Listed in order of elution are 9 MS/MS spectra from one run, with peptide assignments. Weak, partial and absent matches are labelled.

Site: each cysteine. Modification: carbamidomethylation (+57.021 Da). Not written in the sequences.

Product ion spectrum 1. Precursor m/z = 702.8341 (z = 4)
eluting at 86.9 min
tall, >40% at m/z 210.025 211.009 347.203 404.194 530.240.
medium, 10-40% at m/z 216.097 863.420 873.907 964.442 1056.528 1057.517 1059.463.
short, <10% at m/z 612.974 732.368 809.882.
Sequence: KLQTAESSEDGMRANQPTMTNIPCK selected as M+1 (confidence 0.90)
Theoretical neutral mass: 2806.3048 Da | Source protein: DNA topoisomerase 1 (topA, Q88KZ9)
Peak assignments:
404.194	y3
732.368	y6
809.882	b15^2
863.420	y7
873.907	b16^2
964.442	y8

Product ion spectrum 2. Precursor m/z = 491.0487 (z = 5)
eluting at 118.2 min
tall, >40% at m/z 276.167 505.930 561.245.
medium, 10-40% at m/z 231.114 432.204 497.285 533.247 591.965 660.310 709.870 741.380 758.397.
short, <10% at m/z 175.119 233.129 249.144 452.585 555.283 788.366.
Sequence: SRGMEVQFPYDKASIGHEGTLK selected as M+1 (confidence 0.90)
Theoretical neutral mass: 2449.2060 Da | Source protein: Leucine--tRNA ligase (leuS, Q88DN1)
Peak assignments:
432.204	b4
505.930	y14^3
533.247	a5
561.245	b5
660.310	b6
709.870	y13^2
741.380	y7
758.397	y14^2
788.366	b7

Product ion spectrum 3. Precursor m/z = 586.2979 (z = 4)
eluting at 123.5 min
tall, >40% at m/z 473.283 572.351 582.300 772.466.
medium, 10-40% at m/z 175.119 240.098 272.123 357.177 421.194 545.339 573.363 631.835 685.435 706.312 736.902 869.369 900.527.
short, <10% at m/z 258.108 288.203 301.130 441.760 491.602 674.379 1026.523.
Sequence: DGETRFYPLVHNTHESGILR selected as M+1 (confidence 0.90)
Theoretical neutral mass: 2340.1611 Da | Source protein: N5-carboxyaminoimidazole ribonucleotide synthase (purK, Q88C48)
Peak assignments:
175.119	y1
288.203	y2
491.602	y13^3
545.339	y5
582.300	y10^2
631.835	y11^2
674.379	y6
706.312	b6
736.902	y13^2
869.369	b7
1026.523	y9

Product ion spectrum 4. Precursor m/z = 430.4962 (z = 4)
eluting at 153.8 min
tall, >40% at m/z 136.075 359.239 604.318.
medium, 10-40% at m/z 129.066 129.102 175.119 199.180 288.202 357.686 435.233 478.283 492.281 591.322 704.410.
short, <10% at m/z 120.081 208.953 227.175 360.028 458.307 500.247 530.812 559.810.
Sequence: DRLDKELLYNVALR selected as M+1 (confidence 0.90)
Theoretical neutral mass: 1716.9523 Da | Source protein: Large ribosomal subunit assembly factor BipA (typA, Q88CY5)
Peak assignments:
136.075	imm. Y
175.119	y1
199.180	internal LL-CO
227.175	internal LL
288.202	y2
359.239	y3
458.307	y4
492.281	b8^2
500.247	b4

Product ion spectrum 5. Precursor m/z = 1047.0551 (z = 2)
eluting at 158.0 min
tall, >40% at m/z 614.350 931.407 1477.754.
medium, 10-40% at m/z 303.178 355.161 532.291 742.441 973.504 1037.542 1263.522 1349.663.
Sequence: LRFDFSHFEAVKPEQIK selected as M+2 (confidence 0.40); else LRFDFSHFEAVKPEQLK selected as M+2 (confidence 0.20)
These differ only by I and L, which have the same mass.
Peak assignments, taking the likeliest candidate:
355.161	internal PEQ
532.291	b4
614.350	y5
742.441	y6
1037.542	parent-NH3^2
1349.663	b11
1477.754	b12

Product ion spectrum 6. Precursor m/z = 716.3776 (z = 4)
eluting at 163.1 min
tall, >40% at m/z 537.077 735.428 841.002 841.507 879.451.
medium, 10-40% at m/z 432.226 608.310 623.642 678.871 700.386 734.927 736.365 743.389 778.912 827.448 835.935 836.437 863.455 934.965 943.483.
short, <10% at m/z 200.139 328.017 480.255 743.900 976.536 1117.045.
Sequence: AAGHHLLYLQSNAEYELIDRIHAAR selected as M+1 (confidence 0.90)
Theoretical neutral mass: 2860.4733 Da | Source protein: 3-dehydroquinate dehydratase 1 (aroQ1, Q88QD4)
Peak assignments:
432.226	b8^2
678.871	y11^2
700.386	b7
743.389	y12^2
778.912	y13^2
835.935	y14^2
836.437	y14^2 isotope
863.455	b8
879.451	y15^2
934.965	y16-NH3^2
943.483	y16^2
976.536	b9

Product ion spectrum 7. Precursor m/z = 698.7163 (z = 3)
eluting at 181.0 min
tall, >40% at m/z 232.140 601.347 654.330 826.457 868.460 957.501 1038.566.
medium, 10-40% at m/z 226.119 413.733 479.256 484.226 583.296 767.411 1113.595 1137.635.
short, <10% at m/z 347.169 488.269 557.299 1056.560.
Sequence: RSMILPQMVGLTIAVHN(+0.98)GR (confidence 0.99)
Theoretical neutral mass: 2093.1238 Da | Source protein: Small ribosomal subunit protein uS19 (rpsS, Q88QN1)
Peak assignments:
226.119	internal PQ
232.140	y2
347.169	y3
413.733	b7^2
479.256	b8^2
484.226	y4
488.269	b4
557.299	b10^2
583.296	y5
601.347	b5
654.330	y6
767.411	y7
826.457	b7
868.460	y8
957.501	b8
1038.566	y10
1056.560	b9
1113.595	b10
1137.635	y11

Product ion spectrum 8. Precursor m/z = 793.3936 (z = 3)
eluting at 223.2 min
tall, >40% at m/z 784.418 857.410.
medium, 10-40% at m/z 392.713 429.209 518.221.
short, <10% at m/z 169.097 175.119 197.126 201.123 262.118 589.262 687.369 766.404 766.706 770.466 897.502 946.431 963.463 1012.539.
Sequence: FNLSMDLAAPASFDLPPDQLSK selected as M+1 (confidence 0.90)
Theoretical neutral mass: 2376.1671 Da | Source protein: DUF945 domain-containing protein (PP_1230, Q88NH9)
Peak assignments:
169.097	internal AP
201.123	internal LS
262.118	b2
392.713	y7^2
518.221	internal PASFD
687.369	y6
766.404	y7-H2O
784.418	y7
897.502	y8
946.431	b9-NH3
963.463	b9
1012.539	y9

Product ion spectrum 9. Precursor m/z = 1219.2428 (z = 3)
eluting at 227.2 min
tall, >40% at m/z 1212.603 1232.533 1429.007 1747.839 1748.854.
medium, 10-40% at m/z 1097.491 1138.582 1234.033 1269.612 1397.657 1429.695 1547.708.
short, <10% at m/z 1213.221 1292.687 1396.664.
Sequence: GITFDTGGISLKPGAGMDEMKYDMCGAASVFGTLR selected as M+2 (confidence 0.60)
Peak assignments:
1138.582	y11
1212.603	parent-H2O^3
1232.533	y23^2
1269.612	y12
1396.664	y26^2
1547.708	y14

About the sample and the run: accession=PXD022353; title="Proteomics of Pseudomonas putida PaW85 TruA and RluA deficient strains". Taxon: Pseudomonas putida KT2440. Recorded for this sample: strain: PaW85 (KT2440 isogenic); material: whole cells; genotype: rluA deletion; medium: M9 glucose + casamino acids; time: mid-log phase. Digestion protease: trypsin. Acquisition was done on LTQ Orbitrap XL.